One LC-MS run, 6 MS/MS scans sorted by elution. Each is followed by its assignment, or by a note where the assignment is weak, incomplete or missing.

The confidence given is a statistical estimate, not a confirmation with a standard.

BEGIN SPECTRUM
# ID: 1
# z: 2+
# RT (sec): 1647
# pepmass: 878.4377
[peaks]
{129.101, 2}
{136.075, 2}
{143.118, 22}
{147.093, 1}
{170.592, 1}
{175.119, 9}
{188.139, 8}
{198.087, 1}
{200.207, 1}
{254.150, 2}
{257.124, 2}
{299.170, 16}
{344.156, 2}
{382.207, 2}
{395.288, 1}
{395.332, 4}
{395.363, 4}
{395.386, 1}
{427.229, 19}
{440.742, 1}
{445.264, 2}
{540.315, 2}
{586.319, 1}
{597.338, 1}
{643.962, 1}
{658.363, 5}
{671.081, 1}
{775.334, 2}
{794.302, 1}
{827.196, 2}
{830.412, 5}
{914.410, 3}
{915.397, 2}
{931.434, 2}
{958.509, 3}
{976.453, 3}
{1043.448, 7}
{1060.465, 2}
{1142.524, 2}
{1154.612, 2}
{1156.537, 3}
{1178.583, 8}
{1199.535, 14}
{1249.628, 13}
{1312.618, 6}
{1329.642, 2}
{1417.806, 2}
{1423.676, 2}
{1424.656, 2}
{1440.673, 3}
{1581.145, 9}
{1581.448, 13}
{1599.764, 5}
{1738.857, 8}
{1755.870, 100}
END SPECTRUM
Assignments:
y1 +R 175.12
y3 +NR 445.26
y7 931.43
y8 +E 1060.47
y11 +IGV 1329.64
b2 +[Carbamidomethyl]-LQ 299.17
b3 +Q 427.23
b4 +I 540.32
b5 +G 597.34
y7-17 914.41
y8-17 1043.45
y9-17 1142.52
y10-17 1199.54
y11-17 1312.62
y12-17 1440.67
a1 143.12
p 1755.87
Call: [Carbamidomethyl]-LQQIGVENNEENRR
Probability: 0.70
Neutral mass: 1754.861 Da

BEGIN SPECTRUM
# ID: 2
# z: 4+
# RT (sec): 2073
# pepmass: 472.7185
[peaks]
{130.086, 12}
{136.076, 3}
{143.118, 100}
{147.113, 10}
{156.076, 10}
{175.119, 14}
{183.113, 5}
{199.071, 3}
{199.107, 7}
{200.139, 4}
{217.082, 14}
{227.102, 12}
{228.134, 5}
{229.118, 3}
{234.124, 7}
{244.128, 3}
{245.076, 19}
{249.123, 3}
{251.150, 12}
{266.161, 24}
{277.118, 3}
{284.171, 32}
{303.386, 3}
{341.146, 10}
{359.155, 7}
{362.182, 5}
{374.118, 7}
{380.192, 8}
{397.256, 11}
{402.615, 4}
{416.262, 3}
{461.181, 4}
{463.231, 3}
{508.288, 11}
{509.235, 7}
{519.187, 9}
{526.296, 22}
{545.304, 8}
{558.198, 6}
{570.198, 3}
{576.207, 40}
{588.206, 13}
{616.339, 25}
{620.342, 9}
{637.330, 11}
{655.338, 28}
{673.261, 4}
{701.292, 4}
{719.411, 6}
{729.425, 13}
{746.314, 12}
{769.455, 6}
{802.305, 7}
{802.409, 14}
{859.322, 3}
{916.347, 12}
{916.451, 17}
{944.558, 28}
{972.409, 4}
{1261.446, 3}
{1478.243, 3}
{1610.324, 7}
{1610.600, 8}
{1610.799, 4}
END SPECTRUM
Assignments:
y1 +K 147.11
y2 +H 284.17
y3 +I 397.26
y4 +E 526.30
y5 +E 655.34
y6 +F 802.41
y7 +N 916.45
b2 +[Carbamidomethyl]-IG 228.13
b6 746.31
b8 +PE 972.41
y1-17 130.09
y2-18 266.16
y4-18 508.29
y5-18 637.33
a1 143.12
a2 200.14
internal PE-28 199.11
internal PE 227.10
internal KD 244.13
internal FE-28 249.12
internal IH 251.15
internal FE 277.12
internal PEN 341.15
internal KDD 359.16
internal EIH-18 362.18
internal EIH 380.19
internal GC[Carbamidomethyl]KD 461.18
internal EEIH 509.24
internal C[Carbamidomethyl]KDD 519.19
Call: [Carbamidomethyl]-IGC[Carbamidomethyl]KDDPENFEEIHK
Probability: 0.70
Neutral mass: 1886.845 Da

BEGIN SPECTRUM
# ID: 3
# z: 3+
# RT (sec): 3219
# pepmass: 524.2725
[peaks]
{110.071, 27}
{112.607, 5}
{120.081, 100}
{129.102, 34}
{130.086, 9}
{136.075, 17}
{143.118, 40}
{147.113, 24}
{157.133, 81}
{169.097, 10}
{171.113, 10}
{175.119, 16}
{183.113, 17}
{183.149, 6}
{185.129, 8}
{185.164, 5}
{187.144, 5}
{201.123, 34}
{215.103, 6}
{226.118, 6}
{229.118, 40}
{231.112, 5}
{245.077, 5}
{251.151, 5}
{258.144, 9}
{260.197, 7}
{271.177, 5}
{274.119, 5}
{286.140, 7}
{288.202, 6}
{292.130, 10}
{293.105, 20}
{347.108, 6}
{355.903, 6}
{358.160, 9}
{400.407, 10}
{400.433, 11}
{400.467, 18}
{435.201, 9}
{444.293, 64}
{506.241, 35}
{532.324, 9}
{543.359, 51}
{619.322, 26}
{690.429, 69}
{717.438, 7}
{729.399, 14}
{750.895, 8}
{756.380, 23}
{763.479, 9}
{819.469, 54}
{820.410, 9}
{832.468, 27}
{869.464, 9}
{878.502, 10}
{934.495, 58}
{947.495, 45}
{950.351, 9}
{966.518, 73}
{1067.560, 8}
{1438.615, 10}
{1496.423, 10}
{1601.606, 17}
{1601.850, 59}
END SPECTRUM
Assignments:
y1 +K 147.11
y3 +C[Carbamidomethyl]Q 435.20
y4 +A 506.24
y5 +I 619.32
y6 +H 756.38
y7 +L 869.46
y8 +P 966.52
y9 +T 1067.56
b2 +AL 185.13
y1-18 129.10
y1-17 130.09
y2-17 258.14
a2 157.13
internal LN[Deamidated]G 286.14
internal PLHIA 532.32
imm(H) 110.07
imm(F) 120.08
Call: ALN[Deamidated]GFTPLHIAC[Carbamidomethyl]QK
Probability: 0.90
Explained intensity: 36%; Neutral mass: 1569.796 Da

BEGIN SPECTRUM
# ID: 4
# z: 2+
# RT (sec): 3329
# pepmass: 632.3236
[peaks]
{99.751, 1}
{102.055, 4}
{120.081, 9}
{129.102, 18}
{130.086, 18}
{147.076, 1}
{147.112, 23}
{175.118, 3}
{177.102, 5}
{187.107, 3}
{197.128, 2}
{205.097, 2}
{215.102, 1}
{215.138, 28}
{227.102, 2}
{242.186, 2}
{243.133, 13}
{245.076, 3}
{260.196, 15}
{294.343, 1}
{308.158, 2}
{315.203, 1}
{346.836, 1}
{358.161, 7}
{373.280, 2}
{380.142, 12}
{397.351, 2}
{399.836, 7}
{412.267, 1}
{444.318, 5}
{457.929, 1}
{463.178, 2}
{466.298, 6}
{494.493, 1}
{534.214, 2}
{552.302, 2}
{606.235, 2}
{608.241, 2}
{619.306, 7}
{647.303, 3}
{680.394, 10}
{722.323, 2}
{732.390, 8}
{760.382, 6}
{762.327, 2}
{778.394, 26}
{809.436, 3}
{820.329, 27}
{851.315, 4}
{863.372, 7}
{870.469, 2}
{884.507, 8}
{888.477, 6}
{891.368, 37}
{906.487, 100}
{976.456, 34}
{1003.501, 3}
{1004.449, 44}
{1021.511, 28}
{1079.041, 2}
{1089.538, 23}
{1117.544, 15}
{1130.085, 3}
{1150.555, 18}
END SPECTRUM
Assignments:
y1 +K 147.11
y2 +L 260.20
y3 +I 373.28
y4 +A 444.32
y6 +VD[Cation:Na] 680.39
y7 +E 809.44
y8 +P 906.49
y9 +D 1021.51
y10 +E 1150.56
b2 +LE 243.13
b3 +D 358.16
b7 820.33
b8 +A 891.37
b9 +I 1004.45
b10 +L 1117.54
y1-18 129.10
y1-17 130.09
y2-18 242.19
y8-18 888.48
y9-18 1003.50
a2 215.14
a8 863.37
a9 976.46
a10 1089.54
internal PE 227.10
internal ED 245.08
internal PEVD[Cation:Na] 463.18
internal PEVD[Cation:Na]A 534.21
internal PEVD[Cation:Na]AI 647.30
imm(E) 102.06
Call: LEDPEVDAILK plus a sodium ion in place of a proton (+21.982 Da), site not determined
Probability: 0.90
Neutral mass: 1262.633 Da

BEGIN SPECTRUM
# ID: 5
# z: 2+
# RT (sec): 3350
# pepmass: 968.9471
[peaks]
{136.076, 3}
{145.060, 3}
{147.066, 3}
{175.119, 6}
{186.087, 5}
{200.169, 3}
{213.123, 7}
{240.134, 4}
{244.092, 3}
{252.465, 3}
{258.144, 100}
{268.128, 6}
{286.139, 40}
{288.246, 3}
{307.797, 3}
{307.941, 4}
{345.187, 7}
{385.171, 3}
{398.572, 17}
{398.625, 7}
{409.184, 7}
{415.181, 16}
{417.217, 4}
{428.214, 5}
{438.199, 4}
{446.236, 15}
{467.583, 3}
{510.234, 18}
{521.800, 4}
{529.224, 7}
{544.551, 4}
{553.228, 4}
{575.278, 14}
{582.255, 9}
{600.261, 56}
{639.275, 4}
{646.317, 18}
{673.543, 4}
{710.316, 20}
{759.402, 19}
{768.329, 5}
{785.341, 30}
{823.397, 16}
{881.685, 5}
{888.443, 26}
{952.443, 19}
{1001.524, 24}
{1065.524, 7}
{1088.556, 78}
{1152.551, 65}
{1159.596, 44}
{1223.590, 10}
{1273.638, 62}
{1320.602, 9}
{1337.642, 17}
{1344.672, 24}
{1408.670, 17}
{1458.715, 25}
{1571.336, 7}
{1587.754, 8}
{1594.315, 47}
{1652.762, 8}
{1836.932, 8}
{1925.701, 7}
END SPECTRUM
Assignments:
y1 +R 175.12
y3 +SM[Oxidation] 409.18
y4 +T 510.23
y5 +E 639.28
y6 +A 710.32
y7 +L 823.40
y8 +E 952.44
y9 +L 1065.52
y10 +S 1152.55
y11 +A 1223.59
y12 +N 1337.64
y13 +A 1408.67
b2 +[Carbamidomethyl]-DL 286.14
b3 +E 415.18
b4 +N 529.22
b5 +A 600.26
b7 +NA 785.34
y3-64 345.19
y4-64 446.24
y5-64 575.28
y6-64 646.32
y7-64 759.40
y8-64 888.44
y9-64 1001.52
y10-64 1088.56
y11-64 1159.60
y12-64 1273.64
y12-17 1320.60
y13-64 1344.67
y14-64 1458.72
y15-64 1587.75
b2-18 268.13
b5-18 582.26
a1 145.06
a2 258.14
internal NA 186.09
internal EN 244.09
internal LENA 428.21
Call: [Carbamidomethyl]-DLENANASLELAETSM[Oxidation]R
Probability: 0.70
Neutral mass: 1935.880 Da

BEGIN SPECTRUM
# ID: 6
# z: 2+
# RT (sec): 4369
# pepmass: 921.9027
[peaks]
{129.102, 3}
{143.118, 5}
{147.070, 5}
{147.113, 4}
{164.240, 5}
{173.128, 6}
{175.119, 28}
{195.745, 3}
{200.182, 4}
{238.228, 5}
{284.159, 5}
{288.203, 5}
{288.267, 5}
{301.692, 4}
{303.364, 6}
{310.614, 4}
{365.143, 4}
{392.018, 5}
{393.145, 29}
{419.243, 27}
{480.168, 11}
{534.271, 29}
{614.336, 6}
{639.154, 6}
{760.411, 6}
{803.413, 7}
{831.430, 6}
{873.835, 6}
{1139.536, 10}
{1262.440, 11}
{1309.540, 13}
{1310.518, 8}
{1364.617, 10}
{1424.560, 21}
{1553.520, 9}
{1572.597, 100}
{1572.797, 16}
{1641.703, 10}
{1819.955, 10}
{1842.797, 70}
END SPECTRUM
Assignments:
y1 +R 175.12
y2 +I 288.20
y3 +M 419.24
y4 +D 534.27
b4 365.14
b5 +D 480.17
b12 1309.54
b13 +D 1424.56
a2 143.12
p 1842.80
Call: GLGDDLTEEEIDDMIR, carrying a sodium ion in place of a proton (+21.982 Da) at an undetermined site
Probability: 0.40
Neutral mass: 1841.791 Da

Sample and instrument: Sample: Schistosoma mansoni. Reanalysis of shotgun proteomics data from dissected esophageal fragments of adult Schistosoma mansoni worms, aimed at characterising esophageal gland proteins (such as MEG proteins) as potential vaccine antigens. The original design compared esophageal fragments with the posterior male body as a reference proteome. Recorded for this sample: material: esophageal fragment of adult worm; time: adult, 45 days after mouse infection. Proteolysis was carried out with trypsin. The mass spectrometer was Q Exactive HF.